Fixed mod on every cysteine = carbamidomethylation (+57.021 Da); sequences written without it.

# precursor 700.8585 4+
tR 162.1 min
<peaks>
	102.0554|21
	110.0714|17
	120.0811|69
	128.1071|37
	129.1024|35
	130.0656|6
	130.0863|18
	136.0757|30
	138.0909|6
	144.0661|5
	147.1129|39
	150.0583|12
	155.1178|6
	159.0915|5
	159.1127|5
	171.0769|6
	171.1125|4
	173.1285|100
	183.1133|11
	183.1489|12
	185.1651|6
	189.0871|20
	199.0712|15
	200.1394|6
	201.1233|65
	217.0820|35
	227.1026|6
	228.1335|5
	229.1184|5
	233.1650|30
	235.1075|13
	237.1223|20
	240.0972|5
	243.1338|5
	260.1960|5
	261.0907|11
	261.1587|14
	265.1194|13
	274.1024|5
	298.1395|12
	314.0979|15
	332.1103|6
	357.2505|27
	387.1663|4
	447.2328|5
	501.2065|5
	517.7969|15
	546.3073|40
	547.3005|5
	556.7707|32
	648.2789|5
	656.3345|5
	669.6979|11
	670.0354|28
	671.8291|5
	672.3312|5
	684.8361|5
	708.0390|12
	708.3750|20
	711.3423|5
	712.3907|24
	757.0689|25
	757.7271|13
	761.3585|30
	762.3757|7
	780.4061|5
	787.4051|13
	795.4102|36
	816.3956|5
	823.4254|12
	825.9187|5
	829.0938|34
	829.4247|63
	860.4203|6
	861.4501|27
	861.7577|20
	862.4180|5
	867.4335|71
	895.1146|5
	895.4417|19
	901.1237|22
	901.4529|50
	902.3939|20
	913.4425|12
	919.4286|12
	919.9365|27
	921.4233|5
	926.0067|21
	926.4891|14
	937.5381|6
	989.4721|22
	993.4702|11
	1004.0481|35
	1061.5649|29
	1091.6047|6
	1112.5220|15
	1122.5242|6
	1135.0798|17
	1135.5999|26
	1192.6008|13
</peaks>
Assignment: VTDTDFDGVEVRVFEGPPKPEEPLK (confident)
PTMs: none; Molecular formula: C126H194N30O42; Precursor mass error: +2.9 ppm; Explained intensity: 59%; Taxon: Homo sapiens; Precursor neutral mass: 2799.405 Da; Order not fixed by the main ion series: G8-V9, E10-E15, P18-K19, P20-E22
Peak annotations: 102.0554 -> imm E; 120.0811 -> imm F; 129.1024 -> y1-H2O; 130.0863 -> y1-NH3; 147.1129 -> y1; 173.1285 -> a2; 183.1133 -> b2-H2O; 189.0871 -> int. TD-CO; 199.0712 -> int. TD-H2O; 201.1233 -> b2; 217.0820 -> int. TD; 227.1026 -> int. PE; 229.1184 -> int. VE; 260.1960 -> y2; 298.1395 -> b3-H2O; 314.0979 -> int. DTD-H2O; 332.1103 -> int. DTD; 357.2505 -> y3; 517.7969 -> y9++; 546.3073 -> y10++; 669.6979 -> y18+++; 708.0390 -> y19+++; 708.3750 -> y19+++ 13C; 712.3907 -> y6; 757.0689 -> y20+++; 795.4102 -> y21+++; 829.0938 -> y22+++; 829.4247 -> y22+++ 13C; 867.4335 -> y23+++; 901.1237 -> y24+++; 901.4529 -> y24+++ 13C; 926.0067 -> y16++; 937.5381 -> y8; 1004.0481 -> y18++; 1061.5649 -> y19++; 1091.6047 -> y10; 1135.0798 -> y20++; 1192.6008 -> y21++

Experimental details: The sample was sourced from Homo sapiens. Sample details: material: colorectal tissue, microdissected cells (FFPE); clinical group: cancer. The digest was prepared with trypsin. The fragmentation method was HCD.